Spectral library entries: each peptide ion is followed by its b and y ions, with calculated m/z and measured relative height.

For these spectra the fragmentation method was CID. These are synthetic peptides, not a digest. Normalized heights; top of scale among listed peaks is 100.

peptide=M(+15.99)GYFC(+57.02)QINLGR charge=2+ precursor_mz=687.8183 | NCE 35
-----
205.064 / 4 "b2+"
232.140 / 17 "y2+"
345.224 / 16 "y3+"
368.127 / 47 "b3+"
430.724 / 4 "y7++"
459.267 / 70 "y4+"
504.258 / 6 "y8++"
515.196 / 11 "b4+"
572.352 / 35 "y5+"
585.790 / 10 "y9++"
614.301 / 2 "y10++"
675.227 / 7 "b5+"
700.410 / 33 "y6+"
803.285 / 9 "b6+"
860.441 / 74 "y7+"
916.369 / 25 "b7+"
1007.509 / 100 "y8+"
1030.412 / 9 "b8+"
1143.496 / 21 "b9+"
1170.572 / 9 "y9+"
1200.518 / 4 "b10+"
1227.594 / 4 "y10+"
-----

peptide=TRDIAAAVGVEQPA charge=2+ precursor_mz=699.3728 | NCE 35
-----
258.156 / 8 "b2+"
315.166 / 14 "y3+"
350.193 / 3 "b7++"
373.183 / 2 "b3+"
428.238 / 4 "b9++"
444.209 / 11 "y4+"
477.772 / 5 "b10++"
486.267 / 8 "b4+"
542.293 / 10 "b11++"
543.277 / 6 "y5+"
557.304 / 16 "b5+"
600.299 / 56 "y6+"
606.323 / 29 "b12++"
628.341 / 44 "b6+"
648.849 / 2 "y13++"
654.849 / 51 "b13++"
770.404 / 17 "y8+"
798.447 / 100 "b8+"
841.441 / 10 "y9+"
855.468 / 12 "b9+"
912.479 / 5 "y10+"
954.537 / 55 "b10+"
1025.563 / 1 "y11+"
1083.579 / 26 "b11+"
1140.589 / 2 "y12+"
1211.638 / 99 "b12+"
1296.691 / 1 "y13+"
1308.691 / 1 "b13+"
-----

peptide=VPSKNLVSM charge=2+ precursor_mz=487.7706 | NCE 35
-----
150.058 / 5 "y1+"
197.128 / 4 "b2+"
237.090 / 24 "y2+"
284.160 / 1 "b3+"
320.195 / 1 "b6++"
336.159 / 2 "y3+"
369.729 / 3 "b7++"
413.245 / 8 "b8++"
438.236 / 100 "y8++"
449.243 / 1 "y4+"
526.298 / 1 "b5+"
563.286 / 1 "y5+"
639.382 / 7 "b6+"
691.381 / 1 "y6+"
738.451 / 40 "b7+"
778.413 / 15 "y7+"
825.483 / 10 "b8+"
875.466 / 6 "y8+"
-----

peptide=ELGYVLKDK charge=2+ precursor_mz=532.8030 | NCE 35
-----
243.134 / 10 "b2+"
262.140 / 12 "y2+"
300.155 / 5 "b3+"
301.697 / 2 "y5++"
383.229 / 3 "y6++"
390.235 / 19 "y3+"
402.237 / 1 "b7++"
411.740 / 34 "y7++"
463.219 / 5 "b4+"
468.282 / 67 "y8++"
503.319 / 48 "y4+"
562.287 / 6 "b5+"
602.387 / 59 "y5+"
675.371 / 5 "b6+"
765.451 / 11 "y6+"
803.466 / 3 "b7+"
822.472 / 100 "y7+"
918.493 / 20 "b8+"
935.556 / 1 "y8+"
-----

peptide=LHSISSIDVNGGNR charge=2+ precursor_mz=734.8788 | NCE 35
-----
251.150 / 31 "b2+"
289.162 / 2 "y2+"
338.182 / 10 "b3+"
346.183 / 3 "y3+"
366.175 / 3 "y7++"
403.205 / 8 "y4+"
427.224 / 3 "b8++"
451.266 / 5 "b4+"
466.233 / 7 "y9++"
517.248 / 25 "y5+"
538.298 / 8 "b5+"
562.291 / 3 "b11++"
566.291 / 3 "y11++"
590.801 / 4 "b12++"
616.316 / 31 "y6+"
625.330 / 9 "b6+"
647.823 / 15 "b13++"
678.337 / 38 "y13++"
731.343 / 1 "y7+"
844.427 / 16 "y8+"
853.441 / 15 "b8+"
931.459 / 29 "y9+"
952.510 / 11 "b9+"
1018.491 / 53 "y10+"
1066.553 / 5 "b10+"
1123.574 / 1 "b11+"
1131.575 / 33 "y11+"
1180.596 / 2 "b12+"
1218.607 / 100 "y12+"
1294.639 / 7 "b13+"
-----

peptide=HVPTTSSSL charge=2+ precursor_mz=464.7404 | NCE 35
-----
132.102 / 3 "y1+"
219.134 / 55 "y2+"
237.135 / 11 "b2+"
268.645 / 1 "b5++"
306.166 / 22 "y3+"
312.161 / 5 "b6++"
334.187 / 1 "b3+"
355.677 / 8 "b7++"
393.198 / 19 "y4+"
399.193 / 95 "b8++"
435.235 / 21 "b4+"
494.246 / 17 "y5+"
536.283 / 23 "b5+"
595.293 / 1 "y6+"
623.315 / 37 "b6+"
692.346 / 28 "y7+"
710.347 / 81 "b7+"
791.415 / 1 "y8+"
797.379 / 100 "b8+"
-----

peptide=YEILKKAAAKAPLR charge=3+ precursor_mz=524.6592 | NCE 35
-----
175.119 / 5 "y1+"
193.132 / 1 "y3++"
228.650 / 1 "y4++"
288.203 / 1 "y2+"
293.113 / 46 "b2+"
324.192 / 1 "b5++"
328.216 / 5 "y6++"
363.735 / 6 "y7++"
385.256 / 27 "y3+"
388.239 / 1 "b6++"
399.253 / 10 "y8++"
406.197 / 15 "b3+"
423.758 / 2 "b7++"
456.293 / 56 "y4+"
459.276 / 2 "b8++"
463.301 / 28 "y9++"
494.795 / 2 "b9++"
519.281 / 1 "b4+"
527.348 / 11 "y10++"
558.842 / 25 "b10++"
583.890 / 56 "y11++"
584.388 / 66 "y5+"
594.361 / 11 "b11++"
640.432 / 100 "y12++"
642.887 / 1 "b12++"
647.376 / 2 "b5+"
655.425 / 13 "y6+"
699.429 / 9 "b13++"
704.954 / 15 "y13++"
726.462 / 9 "y7+"
775.471 / 3 "b6+"
797.499 / 16 "y8+"
846.508 / 2 "b7+"
917.545 / 3 "b8+"
925.594 / 7 "y9+"
988.583 / 5 "b9+"
1053.689 / 1 "y10+"
1116.678 / 1 "b10+"
1166.773 / 1 "y11+"
1187.715 / 1 "b11+"
-----

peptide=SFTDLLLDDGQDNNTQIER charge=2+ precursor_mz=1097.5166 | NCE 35
-----
336.155 / 1 "b3+"
417.246 / 24 "y3+"
451.182 / 3 "b4+"
545.304 / 23 "y4+"
559.265 / 1 "y9++"
564.266 / 13 "b5+"
645.289 / 1 "y11++"
646.352 / 24 "y5+"
677.350 / 24 "b6+"
702.803 / 1 "y12++"
759.345 / 6 "y13++"
760.395 / 25 "y6+"
790.435 / 34 "b7+"
815.887 / 5 "y14++"
872.429 / 10 "y15++"
874.438 / 30 "y7+"
905.461 / 18 "b8+"
980.466 / 9 "y17++"
989.465 / 57 "y8+"
1020.488 / 25 "b9+"
1077.510 / 8 "b10+"
1117.523 / 14 "y9+"
1174.545 / 53 "y10+"
1205.568 / 15 "b11+"
1289.572 / 54 "y11+"
1320.595 / 16 "b12+"
1404.599 / 100 "y12+"
1434.638 / 10 "b13+"
1517.683 / 71 "y13+"
1548.681 / 11 "b14+"
1630.767 / 18 "y14+"
1649.729 / 12 "b15+"
1743.851 / 5 "y15+"
1777.787 / 17 "b16+"
1858.878 / 1 "y16+"
1890.872 / 16 "b17+"
1959.925 / 1 "y17+"
-----

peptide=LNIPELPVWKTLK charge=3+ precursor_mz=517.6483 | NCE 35
-----
147.113 / 1 "y1+"
181.126 / 1 "y3++"
228.134 / 64 "b2+"
245.173 / 1 "y4++"
260.197 / 1 "y2+"
338.213 / 1 "y5++"
341.218 / 31 "b3+"
361.245 / 1 "y3+"
436.274 / 4 "y7++"
438.271 / 1 "b4+"
489.340 / 7 "y4+"
492.816 / 13 "y8++"
557.337 / 13 "y9++"
567.314 / 2 "b5+"
595.850 / 1 "b10++"
646.374 / 1 "b11++"
662.405 / 100 "y11++"
675.419 / 1 "y5+"
680.398 / 1 "b6+"
719.427 / 22 "y12++"
774.487 / 1 "y6+"
777.451 / 1 "b7+"
871.540 / 3 "y7+"
876.519 / 1 "b8+"
984.624 / 2 "y8+"
1113.667 / 1 "y9+"
1190.693 / 1 "b10+"
1210.719 / 1 "y10+"
1291.741 / 1 "b11+"
-----

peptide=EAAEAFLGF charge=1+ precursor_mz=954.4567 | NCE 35
-----
272.124 / 3 "b3+"
336.192 / 1 "y3+"
401.167 / 3 "b4+"
472.204 / 7 "b5+"
483.260 / 7 "y4+"
554.297 / 5 "y5+"
619.272 / 36 "b6+"
683.340 / 5 "y6+"
732.356 / 100 "b7+"
754.377 / 5 "y7+"
789.378 / 57 "b8+"
825.414 / 1 "y8+"
-----